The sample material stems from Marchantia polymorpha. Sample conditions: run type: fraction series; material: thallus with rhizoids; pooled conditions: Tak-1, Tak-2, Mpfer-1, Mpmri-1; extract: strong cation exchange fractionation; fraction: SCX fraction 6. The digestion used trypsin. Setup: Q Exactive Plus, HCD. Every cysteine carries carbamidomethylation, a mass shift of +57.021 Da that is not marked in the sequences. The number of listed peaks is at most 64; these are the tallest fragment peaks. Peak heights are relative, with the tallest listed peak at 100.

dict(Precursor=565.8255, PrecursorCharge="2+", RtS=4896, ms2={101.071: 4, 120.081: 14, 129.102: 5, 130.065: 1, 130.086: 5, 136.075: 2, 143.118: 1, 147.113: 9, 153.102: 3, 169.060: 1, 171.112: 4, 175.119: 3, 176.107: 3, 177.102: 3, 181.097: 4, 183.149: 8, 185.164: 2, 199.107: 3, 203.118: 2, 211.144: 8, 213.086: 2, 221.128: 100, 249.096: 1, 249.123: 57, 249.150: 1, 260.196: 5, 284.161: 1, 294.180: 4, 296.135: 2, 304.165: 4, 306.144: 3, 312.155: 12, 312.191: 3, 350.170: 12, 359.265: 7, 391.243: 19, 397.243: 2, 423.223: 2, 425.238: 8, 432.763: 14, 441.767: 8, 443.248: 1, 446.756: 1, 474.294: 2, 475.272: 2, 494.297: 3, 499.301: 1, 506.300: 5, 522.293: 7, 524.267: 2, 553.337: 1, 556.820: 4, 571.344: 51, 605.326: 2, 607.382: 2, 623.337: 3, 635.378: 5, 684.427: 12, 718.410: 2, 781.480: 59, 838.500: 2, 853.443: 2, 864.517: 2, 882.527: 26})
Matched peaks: {"147.113": "y1 +K", "260.196": "y2 +L", "359.265": "y3 +V", "474.294": "y4 +D", "571.344": "y5 +P", "684.427": "y6 +L", "781.480": "y7 +P", "391.243": "y7++", "882.527": "y8 +T", "441.767": "y8++", "249.123": "b2 +TF", "350.170": "b3 +T", "129.102": "y1-H2O", "130.086": "y1-NH3", "553.337": "y5-H2O", "864.517": "y8-H2O", "432.763": "y8-H2O++", "506.300": "y9-H2O++", "853.443": "b8-H2O", "221.128": "a2", "556.820": "parent-H2O++", "171.112": "internal TP-CO", "181.097": "internal TP-H2O", "183.149": "internal PL-CO", "199.107": "internal TP", "211.144": "internal PL", "213.086": "internal PD", "294.180": "internal TPL-H2O", "312.155": "internal PDV", "312.191": "internal TPL", "423.223": "internal PLPD", "425.238": "internal LPDV", "522.293": "internal PLPDV", "635.378": "internal PLPDVL", "120.081": "imm. F"}
Assignment: TFTPLPDVLK (confidence 99%)
Monoisotopic mass: 1129.6383 Da
Error: -1.6 ppm
Explained intensity: 89%
Backbone bonds with an ion: 8 of 9